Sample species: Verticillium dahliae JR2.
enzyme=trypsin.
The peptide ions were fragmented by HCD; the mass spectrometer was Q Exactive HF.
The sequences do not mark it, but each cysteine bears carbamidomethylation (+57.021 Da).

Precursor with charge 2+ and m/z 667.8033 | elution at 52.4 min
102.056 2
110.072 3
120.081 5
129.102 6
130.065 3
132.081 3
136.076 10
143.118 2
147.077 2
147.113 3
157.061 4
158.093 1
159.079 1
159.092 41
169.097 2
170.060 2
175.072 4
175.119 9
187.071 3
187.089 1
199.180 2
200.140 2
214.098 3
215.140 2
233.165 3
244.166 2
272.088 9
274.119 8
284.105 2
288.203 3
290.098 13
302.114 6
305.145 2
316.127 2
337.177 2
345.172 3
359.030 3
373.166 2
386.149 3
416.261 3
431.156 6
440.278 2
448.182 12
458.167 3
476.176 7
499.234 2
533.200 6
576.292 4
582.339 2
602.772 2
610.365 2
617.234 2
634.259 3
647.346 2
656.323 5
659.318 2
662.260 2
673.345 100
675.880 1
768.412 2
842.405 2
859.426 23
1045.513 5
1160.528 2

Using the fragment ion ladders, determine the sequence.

The precursor sits at m/z 667.8033 with charge 2+, so the neutral mass is 1333.592 Da.

Starting from water plus a proton (19.018), the y series reads from the C-terminus:
y1 175.119: +156.101 = R
y2 288.203: +113.084 = L/I
y3 416.261: +128.058 = Q
y4 576.292: +160.031 = C(+57.02)
y5 673.345: +97.053 = P
y6 859.426: +186.081 = W
y7 1045.513: +186.087 = W
y8 1160.528: +115.015 = D
Final y -> MH+: 174.07 = tentatively S + S

Stepping through the b ions from the N-terminus, beginning from a proton (1.007):
b2 175.072: +174.065 = tentatively S + S
b3 290.098: +115.026 = D
b4 476.176: +186.078 = W
b5 662.260: +186.084 = W

Together the steps give [174.065]DWWPCQLR, with each open stretch written as its mass. Any L could be I.

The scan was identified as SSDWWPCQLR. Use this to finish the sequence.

174.065: SS, 174.064 by calculation
The whole peptide comes to 1333.587 Da, against 1333.592 measured.

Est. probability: 99%
Peak assignments: {"y1": 175.12, "y2": 288.20, "y3": 416.26, "y4": 576.29, "y5": 673.35, "y5++": 337.18, "y6": 859.43, "y7": 1045.51, "y8": 1160.53, "b2": 175.07, "b3": 290.10, "b4": 476.18, "b5": 662.26, "y1-NH3": 158.09, "y5-NH3": 656.32, "y6-NH3": 842.41, "b2-H2O": 157.06, "b3-H2O": 272.09, "b4-H2O": 458.17, "a2": 147.08, "a4": 448.18, "a5": 634.26, "internal DW-CO": 274.12, "internal DW": 302.11, "internal WW-CO": 345.17, "internal WW": 373.17, "internal PCQ": 386.15, "internal PCQL": 499.23, "immonium W": 159.09}